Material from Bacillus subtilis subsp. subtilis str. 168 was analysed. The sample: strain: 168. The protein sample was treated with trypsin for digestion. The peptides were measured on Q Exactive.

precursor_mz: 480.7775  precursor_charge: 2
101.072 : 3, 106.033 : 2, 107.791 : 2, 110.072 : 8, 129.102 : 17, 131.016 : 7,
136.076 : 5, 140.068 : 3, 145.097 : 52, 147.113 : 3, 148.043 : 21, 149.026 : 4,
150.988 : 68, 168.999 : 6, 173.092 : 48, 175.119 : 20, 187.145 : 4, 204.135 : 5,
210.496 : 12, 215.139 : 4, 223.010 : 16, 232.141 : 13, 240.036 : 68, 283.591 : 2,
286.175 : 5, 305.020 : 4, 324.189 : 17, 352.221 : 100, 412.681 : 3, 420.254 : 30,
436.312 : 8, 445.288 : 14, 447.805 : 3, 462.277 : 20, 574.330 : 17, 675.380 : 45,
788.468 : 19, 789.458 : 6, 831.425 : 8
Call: TALTEAAKR
Confidence: confident, 99%
Modifications: none
Formula: C40H73N13O14
Calculated monoisotopic mass: 959.5400 Da
Error: +0.5 ppm
Explained intensity: 32%
Bonds covered: 5 of 8
From protein: Small ribosomal subunit protein bS20 (rpsT, P21477)
Neutral mass: 959.540 Da
Assigned peaks:
101.072 : 3 "?", 106.033 : 2 "?", 107.791 : 2 "?", 110.072 : 8 "?", 129.102 : 17 "?", 131.016 : 7 "?",
136.076 : 5 "?", 140.068 : 3 "?", 145.097 : 52 "a2", 147.113 : 3 "?", 148.043 : 21 "?", 149.026 : 4 "?",
150.988 : 68 "?", 168.999 : 6 "?", 173.092 : 48 "b2", 175.119 : 20 "y1", 187.145 : 4 "?", 204.135 : 5 "?",
210.496 : 12 "?", 215.139 : 4 "?", 223.010 : 16 "?", 232.141 : 13 "?", 240.036 : 68 "?", 283.591 : 2 "?",
286.175 : 5 "b3", 305.020 : 4 "?", 324.189 : 17 "?", 352.221 : 100 "?", 412.681 : 3 "?", 420.254 : 30 "?",
436.312 : 8 "?", 445.288 : 14 "y4", 447.805 : 3 "?", 462.277 : 20 "?", 574.330 : 17 "y5", 675.380 : 45 "y6",
788.468 : 19 "y7", 789.458 : 6 "?", 831.425 : 8 "?"